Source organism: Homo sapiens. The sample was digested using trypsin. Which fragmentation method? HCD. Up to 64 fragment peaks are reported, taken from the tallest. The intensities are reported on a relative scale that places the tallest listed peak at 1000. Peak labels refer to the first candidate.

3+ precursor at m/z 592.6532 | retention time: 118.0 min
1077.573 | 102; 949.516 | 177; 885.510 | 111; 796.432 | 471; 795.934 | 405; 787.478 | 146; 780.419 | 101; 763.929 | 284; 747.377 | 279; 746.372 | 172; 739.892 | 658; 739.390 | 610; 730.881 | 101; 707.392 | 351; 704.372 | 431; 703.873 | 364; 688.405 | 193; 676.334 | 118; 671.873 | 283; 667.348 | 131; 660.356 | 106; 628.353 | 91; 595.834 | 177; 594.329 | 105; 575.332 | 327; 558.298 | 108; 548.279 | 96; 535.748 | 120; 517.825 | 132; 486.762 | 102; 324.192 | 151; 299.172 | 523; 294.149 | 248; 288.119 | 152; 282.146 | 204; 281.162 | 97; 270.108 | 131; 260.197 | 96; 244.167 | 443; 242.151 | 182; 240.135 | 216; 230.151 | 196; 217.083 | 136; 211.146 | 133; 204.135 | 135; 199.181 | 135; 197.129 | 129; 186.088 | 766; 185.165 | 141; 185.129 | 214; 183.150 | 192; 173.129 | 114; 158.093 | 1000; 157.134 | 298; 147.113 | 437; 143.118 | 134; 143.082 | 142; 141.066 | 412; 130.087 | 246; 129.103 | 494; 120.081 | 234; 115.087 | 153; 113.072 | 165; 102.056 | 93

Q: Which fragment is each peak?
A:
147.113	y1
294.149	y2
949.516	y8
1077.573	y9
595.834	y10(2+)
660.356	y11(2+)
703.873	y12(2+)
739.390	y13(2+)
795.934	y14(2+)
186.088	b2
299.172	b3
129.103	y1-H2O
130.087	y1-NH3
230.151	y2-CH4SO
628.353	y11-CH4SO(2+)
671.873	y12-CH4SO(2+)
707.392	y13-CH4SO(2+)
730.881	y13-NH3(2+)
763.929	y14-CH4SO(2+)
281.162	b3-H2O
282.146	b3-NH3
158.093	a2
270.108	internal-ASE-H2O
288.119	internal-ASE
102.056	E immonium
704.372	y12(2+) isotope
739.892	y13(2+) isotope
796.432	y14(2+) isotope

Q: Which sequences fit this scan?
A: NALASEIQGLRTVEM(+15.99)K (prob. 0.99)

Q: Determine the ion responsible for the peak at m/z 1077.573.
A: m/z 1077.573 is assigned as y9, that is, the last 9 residues (QGLRTVEMK), charge 1+.

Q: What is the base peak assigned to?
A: The peak at m/z 158.093 comes from a2, that is, the first 2 residues (NA), charge 1+, minus CO.